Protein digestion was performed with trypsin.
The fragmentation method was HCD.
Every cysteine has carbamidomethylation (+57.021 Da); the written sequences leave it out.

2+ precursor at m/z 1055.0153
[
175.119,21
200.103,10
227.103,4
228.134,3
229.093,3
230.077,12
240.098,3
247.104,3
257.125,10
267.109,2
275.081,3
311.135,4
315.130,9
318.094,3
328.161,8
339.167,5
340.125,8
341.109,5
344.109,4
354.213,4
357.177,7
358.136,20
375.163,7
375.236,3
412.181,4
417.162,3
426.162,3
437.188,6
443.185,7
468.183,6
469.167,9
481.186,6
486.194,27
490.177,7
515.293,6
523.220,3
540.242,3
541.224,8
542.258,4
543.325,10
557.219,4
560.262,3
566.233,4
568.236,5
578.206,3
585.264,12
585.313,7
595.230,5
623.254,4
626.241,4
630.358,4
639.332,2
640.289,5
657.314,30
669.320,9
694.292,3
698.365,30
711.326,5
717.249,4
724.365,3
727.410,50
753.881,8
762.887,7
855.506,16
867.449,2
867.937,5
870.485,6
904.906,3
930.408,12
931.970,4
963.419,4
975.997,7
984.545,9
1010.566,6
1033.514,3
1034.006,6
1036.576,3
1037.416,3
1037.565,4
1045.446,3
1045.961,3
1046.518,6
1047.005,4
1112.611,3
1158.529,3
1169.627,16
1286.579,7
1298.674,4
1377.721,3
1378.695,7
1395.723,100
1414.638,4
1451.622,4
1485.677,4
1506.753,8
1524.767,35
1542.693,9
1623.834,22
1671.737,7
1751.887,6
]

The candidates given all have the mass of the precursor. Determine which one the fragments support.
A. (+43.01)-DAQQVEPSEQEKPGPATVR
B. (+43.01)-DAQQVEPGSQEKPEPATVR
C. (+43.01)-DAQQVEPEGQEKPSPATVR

Choose C, (+43.01)-DAQQVEPEGQEKPSPATVR.

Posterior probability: 0.99
Fragment matches:
175.119 → y1
200.103 → int. AQ
227.103 → int. EP
228.134 → int. QV
230.077 → b2
257.125 → int. QQ
315.130 → int. EGQ
328.161 → int. AQQ
339.167 → int. QVE-H2O
340.125 → b3-H2O
341.109 → b3-NH3
357.177 → int. QVE
358.136 → b3
375.236 → y3
412.181 → int. PEGQ
468.183 → b4-H2O
469.167 → b4-NH3
486.194 → b4
541.224 → int. PEGQE
543.325 → y5
568.236 → b5-NH3
585.264 → b5
585.313 → y11(2+)
630.358 → y6
669.320 → int. PEGQEK
698.365 → y13(2+)
727.410 → y7
753.881 → y14-H2O(2+)
762.887 → y14(2+)
855.506 → y8
867.449 → y16-H2O(2+)
867.937 → y16-NH3(2+)
931.970 → y17-NH3(2+)
975.997 → y18(2+)
984.545 → y9
1112.611 → y10
1169.627 → y11
1298.674 → y12
1377.721 → y13-H2O
1378.695 → y13-NH3
1395.723 → y13
1506.753 → y14-H2O
1524.767 → y14
1623.834 → y15
1751.887 → y16